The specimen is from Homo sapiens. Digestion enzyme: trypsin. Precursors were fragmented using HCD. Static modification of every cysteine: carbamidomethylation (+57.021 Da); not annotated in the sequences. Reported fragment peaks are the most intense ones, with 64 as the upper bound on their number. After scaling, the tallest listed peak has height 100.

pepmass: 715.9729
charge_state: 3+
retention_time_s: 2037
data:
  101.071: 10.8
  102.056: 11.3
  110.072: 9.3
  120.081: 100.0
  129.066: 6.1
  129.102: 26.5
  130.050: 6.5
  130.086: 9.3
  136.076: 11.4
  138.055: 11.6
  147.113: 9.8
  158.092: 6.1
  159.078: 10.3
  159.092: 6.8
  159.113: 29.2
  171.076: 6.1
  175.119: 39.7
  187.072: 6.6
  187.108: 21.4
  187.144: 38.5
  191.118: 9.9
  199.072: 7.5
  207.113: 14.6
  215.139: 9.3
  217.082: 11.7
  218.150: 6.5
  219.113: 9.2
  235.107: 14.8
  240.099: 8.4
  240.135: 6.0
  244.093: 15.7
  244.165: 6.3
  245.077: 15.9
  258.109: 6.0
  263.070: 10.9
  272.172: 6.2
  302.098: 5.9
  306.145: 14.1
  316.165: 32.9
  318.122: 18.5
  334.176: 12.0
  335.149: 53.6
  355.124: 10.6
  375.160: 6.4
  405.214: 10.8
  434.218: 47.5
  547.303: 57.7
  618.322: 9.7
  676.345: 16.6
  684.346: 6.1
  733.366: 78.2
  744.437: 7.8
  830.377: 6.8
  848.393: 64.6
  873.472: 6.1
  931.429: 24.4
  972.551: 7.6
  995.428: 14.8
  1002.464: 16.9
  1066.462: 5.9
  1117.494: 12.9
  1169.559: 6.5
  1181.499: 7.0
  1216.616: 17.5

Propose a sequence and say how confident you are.
VSFASTDEQDAM(ox)DGELVCR, 99%

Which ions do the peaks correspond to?
- 101.071: immonium Q
- 102.056: immonium E
- 120.081: immonium F
- 158.092: y1-NH3
- 159.078: int. AS
- 159.113: a2
- 175.119: y1
- 187.072: int. DA
- 187.108: b2
- 191.118: int. FA-CO
- 199.072: int. TD-H2O
- 207.113: int. SF-CO
- 217.082: int. TD
- 219.113: int. FA
- 235.107: int. SF
- 240.099: int. EQ-H2O
- 244.093: int. QD
- 245.077: int. DE
- 258.109: int. EQ
- 263.070: int. M(ox)D
- 302.098: int. DGE
- 306.145: int. SFA
- 316.165: b3-H2O
- 318.122: y2-NH3
- 334.176: b3
- 335.149: y2
- 405.214: b4
- 434.218: y3
- 547.303: y4
- 676.345: y5
- 733.366: y6
- 830.377: y7-H2O
- 848.393: y7
- 931.429: y8-CH4SO
- 995.428: y8
- 1002.464: y9-CH4SO
- 1066.462: y9
- 1117.494: y10-CH4SO
- 1181.499: y10

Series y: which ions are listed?
y1, y2, y3, y4, y5, y6, y7, y8, y9 and y10.

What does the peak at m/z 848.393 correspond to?
mz=848.393; ion=y7; description=the last 7 residues (DGELVCR), charge 1+

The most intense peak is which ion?
Assignment for m/z 120.081: immonium F, i.e. the immonium ion of phenylalanine.

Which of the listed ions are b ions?
b2, b3 and b4.